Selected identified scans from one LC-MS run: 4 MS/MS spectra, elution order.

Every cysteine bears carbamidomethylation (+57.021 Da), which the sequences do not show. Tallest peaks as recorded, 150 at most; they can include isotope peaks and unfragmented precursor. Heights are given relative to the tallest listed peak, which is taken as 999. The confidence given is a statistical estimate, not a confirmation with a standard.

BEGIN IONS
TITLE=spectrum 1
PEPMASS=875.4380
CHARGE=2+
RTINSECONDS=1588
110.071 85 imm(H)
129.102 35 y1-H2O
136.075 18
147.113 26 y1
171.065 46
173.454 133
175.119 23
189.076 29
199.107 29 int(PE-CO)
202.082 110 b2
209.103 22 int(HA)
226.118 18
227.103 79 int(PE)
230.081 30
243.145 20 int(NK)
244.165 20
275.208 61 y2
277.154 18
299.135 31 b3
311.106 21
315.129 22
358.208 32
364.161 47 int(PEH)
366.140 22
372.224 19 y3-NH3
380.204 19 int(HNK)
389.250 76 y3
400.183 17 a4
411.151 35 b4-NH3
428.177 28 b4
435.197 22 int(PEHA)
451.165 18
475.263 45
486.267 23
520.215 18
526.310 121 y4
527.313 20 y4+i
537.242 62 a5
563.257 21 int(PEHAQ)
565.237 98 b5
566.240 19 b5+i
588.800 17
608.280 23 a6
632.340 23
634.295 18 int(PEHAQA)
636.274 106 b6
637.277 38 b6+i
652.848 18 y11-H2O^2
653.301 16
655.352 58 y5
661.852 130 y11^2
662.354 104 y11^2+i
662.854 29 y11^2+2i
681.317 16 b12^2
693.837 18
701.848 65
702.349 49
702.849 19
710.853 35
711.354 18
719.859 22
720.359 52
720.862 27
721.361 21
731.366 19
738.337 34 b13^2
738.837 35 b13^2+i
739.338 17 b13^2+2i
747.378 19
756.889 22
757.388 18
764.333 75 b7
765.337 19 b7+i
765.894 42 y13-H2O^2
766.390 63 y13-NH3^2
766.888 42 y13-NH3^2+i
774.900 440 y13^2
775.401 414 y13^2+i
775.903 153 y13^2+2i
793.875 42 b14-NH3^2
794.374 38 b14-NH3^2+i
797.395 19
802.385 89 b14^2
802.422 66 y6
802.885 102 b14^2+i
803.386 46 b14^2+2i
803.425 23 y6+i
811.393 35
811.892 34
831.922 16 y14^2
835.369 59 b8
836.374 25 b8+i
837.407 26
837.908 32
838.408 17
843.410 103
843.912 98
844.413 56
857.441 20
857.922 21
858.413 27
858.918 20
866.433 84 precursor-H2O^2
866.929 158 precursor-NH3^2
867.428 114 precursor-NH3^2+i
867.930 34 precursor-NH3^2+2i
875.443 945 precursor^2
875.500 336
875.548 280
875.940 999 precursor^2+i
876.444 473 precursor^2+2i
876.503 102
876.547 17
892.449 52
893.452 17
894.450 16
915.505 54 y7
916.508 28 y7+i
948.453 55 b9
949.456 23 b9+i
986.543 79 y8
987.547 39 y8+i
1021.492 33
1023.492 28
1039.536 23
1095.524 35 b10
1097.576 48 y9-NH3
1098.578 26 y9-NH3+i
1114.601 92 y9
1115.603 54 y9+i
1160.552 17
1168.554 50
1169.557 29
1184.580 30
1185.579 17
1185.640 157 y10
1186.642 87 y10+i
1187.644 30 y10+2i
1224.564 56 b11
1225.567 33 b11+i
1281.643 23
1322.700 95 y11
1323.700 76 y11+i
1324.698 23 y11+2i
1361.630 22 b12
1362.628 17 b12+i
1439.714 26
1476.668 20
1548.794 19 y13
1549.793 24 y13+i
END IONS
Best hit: SNPEHAQALFEHNKK
Estimated confidence: very strong

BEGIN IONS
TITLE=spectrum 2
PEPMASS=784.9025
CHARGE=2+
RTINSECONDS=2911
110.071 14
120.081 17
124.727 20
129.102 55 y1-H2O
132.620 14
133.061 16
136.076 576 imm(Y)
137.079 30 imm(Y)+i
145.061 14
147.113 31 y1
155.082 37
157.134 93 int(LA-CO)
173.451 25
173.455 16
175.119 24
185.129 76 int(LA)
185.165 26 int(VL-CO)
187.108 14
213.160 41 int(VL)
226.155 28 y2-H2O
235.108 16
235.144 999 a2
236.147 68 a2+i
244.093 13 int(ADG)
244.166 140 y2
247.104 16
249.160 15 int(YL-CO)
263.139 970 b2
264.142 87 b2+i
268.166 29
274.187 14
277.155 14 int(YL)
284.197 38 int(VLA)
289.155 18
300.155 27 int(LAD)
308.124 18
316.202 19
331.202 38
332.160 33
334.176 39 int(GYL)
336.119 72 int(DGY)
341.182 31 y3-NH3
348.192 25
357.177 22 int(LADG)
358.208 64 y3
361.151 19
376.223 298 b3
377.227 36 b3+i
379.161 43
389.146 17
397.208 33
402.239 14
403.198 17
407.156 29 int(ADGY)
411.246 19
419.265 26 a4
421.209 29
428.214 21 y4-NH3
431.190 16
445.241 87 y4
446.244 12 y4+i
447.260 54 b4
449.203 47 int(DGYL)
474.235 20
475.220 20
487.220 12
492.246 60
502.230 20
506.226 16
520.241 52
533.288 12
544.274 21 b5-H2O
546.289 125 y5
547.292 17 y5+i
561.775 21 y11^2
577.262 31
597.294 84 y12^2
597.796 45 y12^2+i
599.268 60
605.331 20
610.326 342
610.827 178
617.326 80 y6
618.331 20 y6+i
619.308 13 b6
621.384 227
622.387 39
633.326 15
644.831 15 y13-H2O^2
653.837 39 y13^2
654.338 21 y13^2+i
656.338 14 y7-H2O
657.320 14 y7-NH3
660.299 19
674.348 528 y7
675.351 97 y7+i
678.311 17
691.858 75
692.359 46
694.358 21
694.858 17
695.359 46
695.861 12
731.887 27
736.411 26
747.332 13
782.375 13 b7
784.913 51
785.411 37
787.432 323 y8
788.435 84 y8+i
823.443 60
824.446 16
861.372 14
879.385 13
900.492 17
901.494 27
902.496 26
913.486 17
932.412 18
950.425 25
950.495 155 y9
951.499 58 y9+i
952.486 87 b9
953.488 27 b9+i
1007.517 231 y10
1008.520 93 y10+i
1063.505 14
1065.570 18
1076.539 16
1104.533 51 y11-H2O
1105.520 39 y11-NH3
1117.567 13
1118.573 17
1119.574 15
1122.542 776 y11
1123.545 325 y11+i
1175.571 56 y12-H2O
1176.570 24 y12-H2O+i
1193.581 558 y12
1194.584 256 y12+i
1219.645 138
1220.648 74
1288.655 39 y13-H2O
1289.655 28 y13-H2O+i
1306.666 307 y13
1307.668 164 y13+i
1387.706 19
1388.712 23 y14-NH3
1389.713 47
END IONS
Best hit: YVLADGYLGATSNPK
Estimated confidence: very strong

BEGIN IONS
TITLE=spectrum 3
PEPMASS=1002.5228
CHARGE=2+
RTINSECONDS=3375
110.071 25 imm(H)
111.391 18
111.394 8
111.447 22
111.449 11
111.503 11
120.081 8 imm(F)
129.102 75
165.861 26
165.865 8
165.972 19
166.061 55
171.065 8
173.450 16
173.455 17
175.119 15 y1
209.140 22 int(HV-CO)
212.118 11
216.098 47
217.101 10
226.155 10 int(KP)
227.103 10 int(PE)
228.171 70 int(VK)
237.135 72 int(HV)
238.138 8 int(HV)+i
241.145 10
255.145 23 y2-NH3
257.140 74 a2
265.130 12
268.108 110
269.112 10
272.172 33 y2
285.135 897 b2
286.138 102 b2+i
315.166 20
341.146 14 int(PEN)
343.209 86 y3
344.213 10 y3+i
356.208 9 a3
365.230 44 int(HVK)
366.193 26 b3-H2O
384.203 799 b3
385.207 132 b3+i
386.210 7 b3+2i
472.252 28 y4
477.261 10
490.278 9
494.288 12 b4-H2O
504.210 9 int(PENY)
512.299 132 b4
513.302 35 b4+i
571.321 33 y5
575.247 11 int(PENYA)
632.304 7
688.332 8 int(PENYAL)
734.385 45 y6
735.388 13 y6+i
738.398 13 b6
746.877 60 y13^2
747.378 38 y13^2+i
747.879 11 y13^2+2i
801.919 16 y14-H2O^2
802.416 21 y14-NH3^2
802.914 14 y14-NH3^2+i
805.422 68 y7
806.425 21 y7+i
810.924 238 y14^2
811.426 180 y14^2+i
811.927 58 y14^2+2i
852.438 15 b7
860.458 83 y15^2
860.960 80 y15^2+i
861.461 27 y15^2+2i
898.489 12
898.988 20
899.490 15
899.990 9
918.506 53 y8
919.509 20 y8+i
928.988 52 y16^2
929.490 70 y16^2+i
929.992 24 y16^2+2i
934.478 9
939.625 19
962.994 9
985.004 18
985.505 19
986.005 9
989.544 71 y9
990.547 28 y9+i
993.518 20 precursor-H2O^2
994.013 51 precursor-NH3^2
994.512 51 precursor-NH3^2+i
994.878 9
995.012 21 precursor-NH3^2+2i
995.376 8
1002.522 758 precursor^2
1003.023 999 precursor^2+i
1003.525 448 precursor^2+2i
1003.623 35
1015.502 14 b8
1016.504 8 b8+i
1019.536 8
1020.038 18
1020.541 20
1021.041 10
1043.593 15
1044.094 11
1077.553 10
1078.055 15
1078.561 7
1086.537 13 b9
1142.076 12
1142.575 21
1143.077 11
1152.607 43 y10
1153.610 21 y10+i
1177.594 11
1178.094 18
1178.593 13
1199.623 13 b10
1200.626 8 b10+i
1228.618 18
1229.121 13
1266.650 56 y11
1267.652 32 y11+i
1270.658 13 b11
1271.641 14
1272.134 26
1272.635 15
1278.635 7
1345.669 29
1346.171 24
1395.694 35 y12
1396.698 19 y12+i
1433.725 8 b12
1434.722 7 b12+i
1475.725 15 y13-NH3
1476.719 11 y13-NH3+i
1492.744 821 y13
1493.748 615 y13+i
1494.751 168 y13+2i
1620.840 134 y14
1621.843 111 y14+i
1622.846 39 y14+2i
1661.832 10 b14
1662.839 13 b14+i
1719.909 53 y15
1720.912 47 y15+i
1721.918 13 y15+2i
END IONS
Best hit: FHVKPENYALAYVEAPR
Estimated confidence: very strong

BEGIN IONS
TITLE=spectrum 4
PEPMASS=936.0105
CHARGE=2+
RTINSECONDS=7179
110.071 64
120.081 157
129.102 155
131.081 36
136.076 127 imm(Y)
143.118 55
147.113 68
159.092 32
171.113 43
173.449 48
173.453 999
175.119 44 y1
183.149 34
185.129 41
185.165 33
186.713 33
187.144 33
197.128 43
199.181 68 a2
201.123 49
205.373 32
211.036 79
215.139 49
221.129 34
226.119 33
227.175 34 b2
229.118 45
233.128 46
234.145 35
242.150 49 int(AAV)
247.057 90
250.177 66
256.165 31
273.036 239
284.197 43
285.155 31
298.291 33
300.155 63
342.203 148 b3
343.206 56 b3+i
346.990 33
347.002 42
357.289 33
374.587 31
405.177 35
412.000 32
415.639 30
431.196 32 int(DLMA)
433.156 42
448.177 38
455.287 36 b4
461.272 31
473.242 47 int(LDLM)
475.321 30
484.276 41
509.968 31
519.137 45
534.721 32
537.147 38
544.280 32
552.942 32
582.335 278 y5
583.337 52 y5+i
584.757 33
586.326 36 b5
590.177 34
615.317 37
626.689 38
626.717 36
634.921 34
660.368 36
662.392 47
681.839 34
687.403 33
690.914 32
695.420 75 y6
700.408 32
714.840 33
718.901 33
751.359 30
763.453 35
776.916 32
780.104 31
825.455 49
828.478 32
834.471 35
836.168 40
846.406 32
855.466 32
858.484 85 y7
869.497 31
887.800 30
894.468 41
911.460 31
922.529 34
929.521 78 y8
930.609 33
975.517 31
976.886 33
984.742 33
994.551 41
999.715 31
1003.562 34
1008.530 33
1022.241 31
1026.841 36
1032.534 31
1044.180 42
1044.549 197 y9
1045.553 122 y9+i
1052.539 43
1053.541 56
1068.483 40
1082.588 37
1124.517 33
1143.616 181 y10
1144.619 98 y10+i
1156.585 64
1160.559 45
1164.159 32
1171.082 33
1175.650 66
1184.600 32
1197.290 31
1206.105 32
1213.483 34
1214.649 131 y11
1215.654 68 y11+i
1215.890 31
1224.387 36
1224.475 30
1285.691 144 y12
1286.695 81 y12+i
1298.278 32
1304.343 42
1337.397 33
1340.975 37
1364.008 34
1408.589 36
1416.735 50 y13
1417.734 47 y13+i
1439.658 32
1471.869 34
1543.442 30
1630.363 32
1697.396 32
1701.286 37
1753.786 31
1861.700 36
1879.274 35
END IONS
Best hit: ILDLMAAVDAYIPNPVR
Estimated confidence: very strong

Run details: The study covers Sulfurospirillum multivorans and Sulfurospirillum cavolei NBRC 109482. Proteomics of Sulfurospirillum multivorans and Sulfurospirillum cavolei to study fermentative hydrogen production. Cells were grown on pyruvate alone (fermentation) or pyruvate with fumarate as electron acceptor (respiration), and their proteomes were compared to identify the hydrogenase and enzymes involved in fermentation. Cells lysed by bead mill; crude extract run briefly into SDS gel, band excised, reduced, alkylated, trypsin digested, ZipTip desalted; nano-LC C18 90 min gradient, Orbitrap Fusion DDA with HCD. Conditions of this sample: material: cells; extract: crude extract, short SDS gel cleanup. The digest was prepared with trypsin. Instrument: Orbitrap Fusion; fragmentation: HCD.